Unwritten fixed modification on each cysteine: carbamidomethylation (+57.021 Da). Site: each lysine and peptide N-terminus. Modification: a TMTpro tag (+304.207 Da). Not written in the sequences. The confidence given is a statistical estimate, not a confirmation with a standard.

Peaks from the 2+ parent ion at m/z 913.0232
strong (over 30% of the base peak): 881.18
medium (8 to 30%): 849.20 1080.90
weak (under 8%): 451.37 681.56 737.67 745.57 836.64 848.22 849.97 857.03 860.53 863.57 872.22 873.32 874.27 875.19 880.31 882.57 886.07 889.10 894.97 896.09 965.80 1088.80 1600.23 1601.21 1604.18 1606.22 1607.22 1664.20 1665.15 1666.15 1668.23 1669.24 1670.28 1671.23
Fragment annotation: {"1080.90": "b4", "745.57": "y3", "737.67": "b1", "836.64": "b2"}
Possible peptides:
1. KVEDM(ox)M(ox)K	probable, 90%
Modified residues: oxidation on M5 and oxidation on M6; Chemical formula: C60[13C]21H140N12[15N]6O23S2; Monoisotopic mass: 1824.0307 Da; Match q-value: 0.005; Taxon: Homo sapiens

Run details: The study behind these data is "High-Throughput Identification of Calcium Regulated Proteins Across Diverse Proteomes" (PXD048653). Sample from Homo sapiens. Recorded for this sample: strain: HEK293T; material: cell lysate, soluble fraction after heating; treatment: thermal gradient 42-62 °C (PISA). The protease here was trypsin. Tandem mass spectra were obtained on Orbitrap Eclipse by means of CID fragmentation. Fragment masses are of low resolution, good to about 0.5 m/z.